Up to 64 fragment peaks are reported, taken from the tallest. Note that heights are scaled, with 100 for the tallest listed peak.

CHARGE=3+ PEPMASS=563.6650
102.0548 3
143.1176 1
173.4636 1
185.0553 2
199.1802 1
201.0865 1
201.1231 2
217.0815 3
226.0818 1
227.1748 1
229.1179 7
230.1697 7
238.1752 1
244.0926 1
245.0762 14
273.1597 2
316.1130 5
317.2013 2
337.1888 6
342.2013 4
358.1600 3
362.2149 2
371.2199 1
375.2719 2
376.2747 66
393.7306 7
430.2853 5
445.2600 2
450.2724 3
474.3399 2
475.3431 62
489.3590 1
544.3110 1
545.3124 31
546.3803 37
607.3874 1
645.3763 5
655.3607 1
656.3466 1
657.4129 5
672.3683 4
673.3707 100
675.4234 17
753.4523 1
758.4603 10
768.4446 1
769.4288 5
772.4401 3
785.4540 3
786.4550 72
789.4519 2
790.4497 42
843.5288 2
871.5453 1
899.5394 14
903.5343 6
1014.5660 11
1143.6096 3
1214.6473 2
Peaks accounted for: 376.2747 -> y1, 475.3431 -> y2, 238.1752 -> y2 2+, 546.3803 -> y3, 675.4234 -> y4, 790.4497 -> y5, 903.5343 -> y6, 317.2013 -> b1, 430.2853 -> b2, 545.3124 -> b3, 673.3707 -> b4, 786.4550 -> b5, 899.5394 -> b6, 1014.5660 -> b7, 1143.6096 -> b8, 1214.6473 -> b9, 657.4129 -> y4-H2O, 772.4401 -> y5-H2O, 655.3607 -> b4-H2O, 656.3466 -> b4-NH3, 768.4446 -> b5-H2O, 769.4288 -> b5-NH3, 645.3763 -> a4, 758.4603 -> a5, 871.5453 -> a6, 199.1802 -> internal LL-CO, 201.0865 -> internal EA, 201.1231 -> internal LD-CO, 217.0815 -> internal DE-CO, 227.1748 -> internal LL, 229.1179 -> internal LD, 244.0926 -> internal DQ, 245.0762 -> internal DE, 316.1130 -> internal DEA, 342.2013 -> internal LLD, 358.1600 -> internal LDE, 102.0548 -> imm. E, 230.1697 -> tag ion
Plausible peptides:
  [TMT6plex]-SLDQLLDEAVK[TMT6plex], probability 99%
Elemental formula: C69[13C]8H131N15[15N]2O24 | Theoretical neutral mass: 1687.9762 Da | Precursor mass error: -1.8 ppm | Cleavages seen: 10 of 10 | From protein: guanosine-diphosphatase (CTHT_0066010, G0SGE3) | Species: Chaetomium thermophilum | Observed mass: 1687.973 Da

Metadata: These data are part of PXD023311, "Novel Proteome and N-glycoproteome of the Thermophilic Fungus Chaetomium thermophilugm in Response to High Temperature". Species sampled: Thermochaetoides thermophila. Sample details: strain: CGMCC 3.17990; material: mycelium; medium: CCM medium; time: 3 days growth; temperature: 30, 50 and 55 °C mixed in one TMT set; fraction: 15. Proteins were proteolysed with trypsin. The measurements used Q Exactive Plus as the mass spectrometer and HCD for fragmentation.